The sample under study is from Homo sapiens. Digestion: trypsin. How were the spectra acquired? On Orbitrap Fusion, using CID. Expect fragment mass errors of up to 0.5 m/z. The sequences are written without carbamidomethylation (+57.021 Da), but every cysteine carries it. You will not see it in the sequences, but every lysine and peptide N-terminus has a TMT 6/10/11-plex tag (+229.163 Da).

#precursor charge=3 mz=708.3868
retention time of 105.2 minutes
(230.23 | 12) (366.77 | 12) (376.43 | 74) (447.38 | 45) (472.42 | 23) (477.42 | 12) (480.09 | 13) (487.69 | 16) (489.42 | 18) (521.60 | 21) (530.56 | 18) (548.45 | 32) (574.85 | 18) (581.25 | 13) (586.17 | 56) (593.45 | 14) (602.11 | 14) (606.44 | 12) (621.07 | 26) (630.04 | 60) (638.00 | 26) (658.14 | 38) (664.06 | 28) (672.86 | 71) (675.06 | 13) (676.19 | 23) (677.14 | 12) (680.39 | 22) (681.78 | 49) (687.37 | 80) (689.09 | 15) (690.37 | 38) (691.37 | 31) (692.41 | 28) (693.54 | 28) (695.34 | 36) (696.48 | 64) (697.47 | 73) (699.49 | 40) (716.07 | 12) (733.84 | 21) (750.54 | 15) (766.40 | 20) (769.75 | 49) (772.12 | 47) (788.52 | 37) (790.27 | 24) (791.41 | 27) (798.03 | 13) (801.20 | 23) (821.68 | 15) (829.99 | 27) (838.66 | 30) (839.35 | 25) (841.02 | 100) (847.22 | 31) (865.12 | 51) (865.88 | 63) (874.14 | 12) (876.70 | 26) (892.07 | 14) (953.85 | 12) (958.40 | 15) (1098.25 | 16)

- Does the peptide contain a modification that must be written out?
  Yes, it carries oxidation on W12.

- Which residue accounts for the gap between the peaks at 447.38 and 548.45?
  The peaks are 101.07 apart, matching threonine (T) with residue mass 101.05.

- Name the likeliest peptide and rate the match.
  AVIYNPATQADW(+15.99)TAK
How sure: fairly high

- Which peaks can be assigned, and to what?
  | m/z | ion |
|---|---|
| 376.43 | y1 |
| 447.38 | y2 |
| 480.09 | b7++ |
| 521.60 | b8-H2O++ |
| 530.56 | b8++ |
| 548.45 | y3 |
| 621.07 | b10-H2O++ |
| 630.04 | b10++ |
| 687.37 | b11++ |
| 750.54 | y4 |
| 788.52 | b12++ |
| 829.99 | b13-H2O++ |
| 839.35 | b13++ |